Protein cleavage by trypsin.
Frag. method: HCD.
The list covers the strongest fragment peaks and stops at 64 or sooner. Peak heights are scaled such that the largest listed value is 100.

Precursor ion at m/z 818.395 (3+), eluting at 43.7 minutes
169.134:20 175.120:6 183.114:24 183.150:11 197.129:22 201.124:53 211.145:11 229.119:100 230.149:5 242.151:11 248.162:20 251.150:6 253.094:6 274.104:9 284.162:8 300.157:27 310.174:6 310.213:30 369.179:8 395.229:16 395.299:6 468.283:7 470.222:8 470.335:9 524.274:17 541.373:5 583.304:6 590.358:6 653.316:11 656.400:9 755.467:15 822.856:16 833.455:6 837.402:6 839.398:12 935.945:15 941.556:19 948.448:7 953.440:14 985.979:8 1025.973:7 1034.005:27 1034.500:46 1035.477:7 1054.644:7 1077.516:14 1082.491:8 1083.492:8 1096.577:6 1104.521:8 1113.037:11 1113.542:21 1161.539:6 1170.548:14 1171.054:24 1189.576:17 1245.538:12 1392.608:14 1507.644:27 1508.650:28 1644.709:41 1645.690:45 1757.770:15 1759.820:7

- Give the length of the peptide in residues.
  It contains 20 residues.

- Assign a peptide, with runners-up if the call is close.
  {"IDASPVLLHDFYENWEEFTK": "very high, 99%"}

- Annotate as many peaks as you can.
  * 169.134 = PV-CO internal
* 197.129 = PV internal
* 201.124 = a2
* 229.119 = b2
* 230.149 = y2-H2O
* 248.162 = y2
* 251.150 = LH internal
* 253.094 = HD internal
* 274.104 = DAS internal
* 284.162 = SPV internal
* 300.157 = b3
* 310.213 = PVL internal
* 369.179 = b4-H2O
* 395.229 = y3
* 524.274 = y4
* 583.304 = b6
* 653.316 = y5
* 822.856 = y12 2+
* 839.398 = y6
* 935.945 = y14 2+
* 953.440 = y7
* 1034.005 = y16 2+
* 1034.500 = y16 2+ isotope
* 1077.516 = y17 2+
* 1082.491 = y8
* 1083.492 = y8 isotope
* 1104.521 = y18-NH3 2+
* 1113.037 = y18 2+
* 1113.542 = y18 2+ isotope
* 1161.539 = y19-H2O 2+
* 1170.548 = y19 2+
* 1171.054 = y19 2+ isotope
* 1245.538 = y9
* 1392.608 = y10
* 1507.644 = y11
* 1508.650 = y11 isotope
* 1644.709 = y12
* 1757.770 = y13
Further peaks fit a co-eluting peptide: LQYKPLSDEDPLLWVDAPLIK, 3+, precursor 818.45. Ions: b2 242.151, y4 470.335, y5 541.373, y6 656.400, y7 755.467, y8 941.556, b10 1189.576